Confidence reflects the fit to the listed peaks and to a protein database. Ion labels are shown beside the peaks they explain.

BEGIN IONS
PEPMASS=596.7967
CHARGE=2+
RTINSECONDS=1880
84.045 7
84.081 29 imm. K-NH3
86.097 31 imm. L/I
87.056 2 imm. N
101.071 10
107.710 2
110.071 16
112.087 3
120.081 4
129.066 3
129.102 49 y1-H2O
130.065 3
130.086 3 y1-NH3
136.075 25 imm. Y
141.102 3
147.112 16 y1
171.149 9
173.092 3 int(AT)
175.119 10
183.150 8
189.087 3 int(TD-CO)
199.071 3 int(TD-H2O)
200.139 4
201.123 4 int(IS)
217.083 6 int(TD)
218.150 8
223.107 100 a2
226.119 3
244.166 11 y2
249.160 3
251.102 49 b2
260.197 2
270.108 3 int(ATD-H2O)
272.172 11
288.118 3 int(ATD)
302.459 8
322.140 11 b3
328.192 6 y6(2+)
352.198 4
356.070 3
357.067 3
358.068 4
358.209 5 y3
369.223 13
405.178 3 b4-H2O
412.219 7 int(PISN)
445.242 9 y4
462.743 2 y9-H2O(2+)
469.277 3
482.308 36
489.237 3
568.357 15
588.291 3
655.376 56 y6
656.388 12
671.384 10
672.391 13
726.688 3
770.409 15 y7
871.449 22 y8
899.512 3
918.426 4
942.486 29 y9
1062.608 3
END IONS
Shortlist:
#1 SYATDPISNPK - firm
Calculated mass: 1191.5772 Da
Precursor error: +1.4 ppm
Bond coverage: 8 of 10
Observed mass: 1191.579 Da
Order not shown by the fragments: S1-Y2, P6-I7

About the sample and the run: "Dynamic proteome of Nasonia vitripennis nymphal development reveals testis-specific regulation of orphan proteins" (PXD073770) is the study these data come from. Origin (species): Nasonia vitripennis. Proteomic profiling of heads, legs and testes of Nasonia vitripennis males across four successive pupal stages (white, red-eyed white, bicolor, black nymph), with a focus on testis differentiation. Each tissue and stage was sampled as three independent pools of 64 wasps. The digestion used trypsin. Which instrument? Q Exactive HF.